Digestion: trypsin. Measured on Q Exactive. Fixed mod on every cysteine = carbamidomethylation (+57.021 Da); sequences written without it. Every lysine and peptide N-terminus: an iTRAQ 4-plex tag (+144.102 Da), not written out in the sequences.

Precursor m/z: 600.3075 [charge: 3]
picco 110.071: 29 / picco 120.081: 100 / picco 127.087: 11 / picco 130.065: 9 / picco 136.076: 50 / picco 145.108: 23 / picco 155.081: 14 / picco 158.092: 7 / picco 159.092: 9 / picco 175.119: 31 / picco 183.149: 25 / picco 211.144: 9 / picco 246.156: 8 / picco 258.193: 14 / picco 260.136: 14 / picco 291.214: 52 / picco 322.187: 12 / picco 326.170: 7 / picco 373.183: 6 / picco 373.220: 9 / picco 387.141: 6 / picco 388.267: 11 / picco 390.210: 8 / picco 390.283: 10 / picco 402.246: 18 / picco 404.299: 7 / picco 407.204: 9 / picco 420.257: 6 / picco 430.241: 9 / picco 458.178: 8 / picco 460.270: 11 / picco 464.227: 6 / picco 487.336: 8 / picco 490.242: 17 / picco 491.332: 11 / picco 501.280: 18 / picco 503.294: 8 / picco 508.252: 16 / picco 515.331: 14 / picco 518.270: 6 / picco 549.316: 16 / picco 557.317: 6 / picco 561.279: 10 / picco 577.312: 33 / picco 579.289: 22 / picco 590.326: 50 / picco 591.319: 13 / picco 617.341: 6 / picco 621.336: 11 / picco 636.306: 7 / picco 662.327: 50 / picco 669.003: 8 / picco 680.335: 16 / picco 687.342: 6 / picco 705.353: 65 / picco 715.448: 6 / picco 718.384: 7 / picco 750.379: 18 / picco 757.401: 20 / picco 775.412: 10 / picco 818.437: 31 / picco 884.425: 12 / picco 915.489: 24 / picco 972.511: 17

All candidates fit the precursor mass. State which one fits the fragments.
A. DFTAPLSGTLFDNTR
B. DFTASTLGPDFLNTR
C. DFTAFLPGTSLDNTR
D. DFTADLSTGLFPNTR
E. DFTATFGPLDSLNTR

The answer is E. How many b and y ions does each candidate match? 6 for A, 7 for B, 7 for C, 6 for D and 14 for E.

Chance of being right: 99%
Fragment matches: 120.081 (immonium F) | 127.087 (GP-CO internal) | 145.108 (tag ion) | 155.081 (GP internal) | 158.092 (y1-NH3) | 175.119 (y1) | 183.149 (PL-CO internal) | 211.144 (PL internal) | 260.136 (b1) | 326.170 (PLD internal) | 373.183 (y3-NH3) | 390.210 (y3) | 407.204 (b2) | 490.242 (b3-H2O) | 503.294 (y4) | 508.252 (b3) | 561.279 (b4-H2O) | 579.289 (b4) | 590.326 (y5) | 662.327 (b5-H2O) | 680.335 (b5) | 687.342 (y6-H2O) | 705.353 (y6) | 818.437 (y7) | 884.425 (b7) | 915.489 (y8) | 972.511 (y9)